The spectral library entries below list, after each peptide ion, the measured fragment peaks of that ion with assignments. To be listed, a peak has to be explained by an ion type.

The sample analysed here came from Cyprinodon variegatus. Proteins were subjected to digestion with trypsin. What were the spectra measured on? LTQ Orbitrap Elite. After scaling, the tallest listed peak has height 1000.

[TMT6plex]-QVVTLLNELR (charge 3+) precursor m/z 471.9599
[
productMz=158.092 | abundance=95 | id=y1-17
productMz=175.119 | abundance=270 | id=y1
productMz=187.144 | abundance=135 | id=internal-TL-28
productMz=215.139 | abundance=112 | id=internal-TL
productMz=216.098 | abundance=95 | id=internal-NE-28
productMz=228.134 | abundance=93 | id=internal-LN
productMz=230.170 | abundance=199 | id=cleaved tag
productMz=244.093 | abundance=134 | id=internal-NE
productMz=271.176 | abundance=113 | id=y2-17
productMz=288.203 | abundance=247 | id=y2
productMz=330.234 | abundance=198 | id=a1
productMz=357.176 | abundance=82 | id=internal-LNE
productMz=358.229 | abundance=981 | id=b1
productMz=417.245 | abundance=98 | id=y3
productMz=429.302 | abundance=225 | id=a2
productMz=457.297 | abundance=1000 | id=b2
productMz=514.261 | abundance=123 | id=y4-17
productMz=528.371 | abundance=73 | id=a3
productMz=531.289 | abundance=612 | id=y4
productMz=556.366 | abundance=386 | id=b3
productMz=629.415 | abundance=83 | id=a4
productMz=639.402 | abundance=304 | id=b4-18
productMz=644.372 | abundance=542 | id=y5
productMz=657.413 | abundance=386 | id=b4
productMz=752.485 | abundance=48 | id=b5-18
productMz=757.454 | abundance=145 | id=y6
productMz=858.503 | abundance=276 | id=y7
]
Confidence in the match: 0.99

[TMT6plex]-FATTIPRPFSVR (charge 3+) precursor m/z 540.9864
[
productMz=112.087 | abundance=114 | id=immonium R-17
productMz=120.081 | abundance=357 | id=immonium F
productMz=158.092 | abundance=165 | id=y1-17
productMz=175.119 | abundance=979 | id=y1
productMz=230.170 | abundance=780 | id=cleaved tag
productMz=332.161 | abundance=150 | id=internal-PFS
productMz=349.243 | abundance=141 | id=a1
productMz=361.221 | abundance=92 | id=y3
productMz=377.239 | abundance=360 | id=b1
productMz=429.750 | abundance=129 | id=y7^2+
productMz=448.276 | abundance=282 | id=b2
productMz=531.312 | abundance=150 | id=b3-18
productMz=549.323 | abundance=405 | id=b3
productMz=588.315 | abundance=94 | id=y5-17
productMz=605.340 | abundance=568 | id=y5
productMz=622.374 | abundance=79 | id=a4
productMz=622.859 | abundance=96 | id=y11^2+
productMz=632.360 | abundance=231 | id=b4-18
productMz=650.371 | abundance=513 | id=b4
productMz=744.417 | abundance=76 | id=y6-17
productMz=841.469 | abundance=1000 | id=y7-17
productMz=954.550 | abundance=115 | id=y8-17
productMz=1055.592 | abundance=77 | id=y9-17
productMz=1227.683 | abundance=80 | id=y11-17
]
Confidence in the match: 0.99